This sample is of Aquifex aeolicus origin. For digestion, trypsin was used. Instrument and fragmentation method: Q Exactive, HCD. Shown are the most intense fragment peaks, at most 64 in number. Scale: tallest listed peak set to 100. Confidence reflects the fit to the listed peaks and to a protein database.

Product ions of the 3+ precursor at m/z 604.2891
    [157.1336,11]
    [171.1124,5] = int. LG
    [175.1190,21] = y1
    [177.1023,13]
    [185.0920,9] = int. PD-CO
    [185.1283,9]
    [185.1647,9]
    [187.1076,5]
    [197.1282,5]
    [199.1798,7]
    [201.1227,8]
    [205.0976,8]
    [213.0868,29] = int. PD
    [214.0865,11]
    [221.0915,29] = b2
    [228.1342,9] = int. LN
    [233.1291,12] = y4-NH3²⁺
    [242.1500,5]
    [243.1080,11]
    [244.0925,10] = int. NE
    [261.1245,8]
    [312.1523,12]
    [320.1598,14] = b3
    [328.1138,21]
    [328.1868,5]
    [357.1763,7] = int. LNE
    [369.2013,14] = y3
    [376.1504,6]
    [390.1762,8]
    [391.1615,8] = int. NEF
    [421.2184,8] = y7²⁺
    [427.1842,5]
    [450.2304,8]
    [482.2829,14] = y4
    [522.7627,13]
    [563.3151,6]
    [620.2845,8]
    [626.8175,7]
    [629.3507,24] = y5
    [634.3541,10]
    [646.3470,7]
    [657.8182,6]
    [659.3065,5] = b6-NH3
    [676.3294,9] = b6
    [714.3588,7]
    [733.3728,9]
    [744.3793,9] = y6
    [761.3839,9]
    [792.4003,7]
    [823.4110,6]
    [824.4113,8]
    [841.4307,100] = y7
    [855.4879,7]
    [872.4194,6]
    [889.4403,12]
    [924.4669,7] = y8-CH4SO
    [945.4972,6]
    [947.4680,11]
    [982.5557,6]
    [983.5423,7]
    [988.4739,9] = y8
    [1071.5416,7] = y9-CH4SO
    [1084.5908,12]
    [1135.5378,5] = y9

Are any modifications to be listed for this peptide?
Yes, oxidation on M8.

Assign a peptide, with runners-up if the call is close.
YGVLNEFM[Oxidation]PDFLGHR
Probability correct: 99%

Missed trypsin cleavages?
No missed sites.

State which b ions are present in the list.
b2, b3 and b6.